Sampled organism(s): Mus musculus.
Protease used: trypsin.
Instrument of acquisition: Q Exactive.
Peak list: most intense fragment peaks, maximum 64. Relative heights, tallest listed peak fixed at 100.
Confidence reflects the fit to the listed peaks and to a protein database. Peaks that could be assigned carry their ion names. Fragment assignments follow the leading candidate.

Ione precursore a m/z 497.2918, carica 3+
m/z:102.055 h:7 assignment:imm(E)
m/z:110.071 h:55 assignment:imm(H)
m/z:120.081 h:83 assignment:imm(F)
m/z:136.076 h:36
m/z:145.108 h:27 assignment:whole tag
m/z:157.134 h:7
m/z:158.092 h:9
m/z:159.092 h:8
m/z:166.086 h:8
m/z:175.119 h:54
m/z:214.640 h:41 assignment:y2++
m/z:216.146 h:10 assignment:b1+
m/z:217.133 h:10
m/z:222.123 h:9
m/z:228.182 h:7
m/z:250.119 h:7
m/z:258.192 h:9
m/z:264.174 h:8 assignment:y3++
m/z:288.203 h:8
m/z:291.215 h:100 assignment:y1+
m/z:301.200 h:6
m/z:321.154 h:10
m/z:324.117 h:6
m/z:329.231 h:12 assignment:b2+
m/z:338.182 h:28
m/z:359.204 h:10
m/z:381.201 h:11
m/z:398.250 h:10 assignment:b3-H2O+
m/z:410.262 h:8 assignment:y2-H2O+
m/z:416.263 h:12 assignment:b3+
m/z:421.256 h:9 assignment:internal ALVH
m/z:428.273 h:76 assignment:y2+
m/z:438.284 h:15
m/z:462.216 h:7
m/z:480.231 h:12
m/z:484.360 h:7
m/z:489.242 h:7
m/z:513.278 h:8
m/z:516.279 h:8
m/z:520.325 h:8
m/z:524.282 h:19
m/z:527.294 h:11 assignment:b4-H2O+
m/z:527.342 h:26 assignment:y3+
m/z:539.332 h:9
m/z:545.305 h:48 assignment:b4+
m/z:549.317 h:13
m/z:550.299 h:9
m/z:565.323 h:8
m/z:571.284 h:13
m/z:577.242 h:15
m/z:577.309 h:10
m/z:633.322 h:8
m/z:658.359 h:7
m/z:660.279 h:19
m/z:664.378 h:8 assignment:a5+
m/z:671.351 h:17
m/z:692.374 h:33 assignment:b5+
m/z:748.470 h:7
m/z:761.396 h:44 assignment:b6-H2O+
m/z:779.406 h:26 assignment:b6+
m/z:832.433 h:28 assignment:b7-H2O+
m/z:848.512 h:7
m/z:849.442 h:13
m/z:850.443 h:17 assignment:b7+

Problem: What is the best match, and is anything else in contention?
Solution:
#1 [+144.1021]-ALSEFSALVHK[+144.1021]: 99%

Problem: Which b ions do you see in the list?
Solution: b1, b2, b3, b4, b5, b6 and b7.

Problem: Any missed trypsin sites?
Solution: No.

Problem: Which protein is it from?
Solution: CD109 antigen (Cd109, Q8R422), residues 1191 to 1201.

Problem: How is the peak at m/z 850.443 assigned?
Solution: The ion observed at m/z 850.443 is b7+. It represents the first 7 residues (ALSEFSA), charge 1+.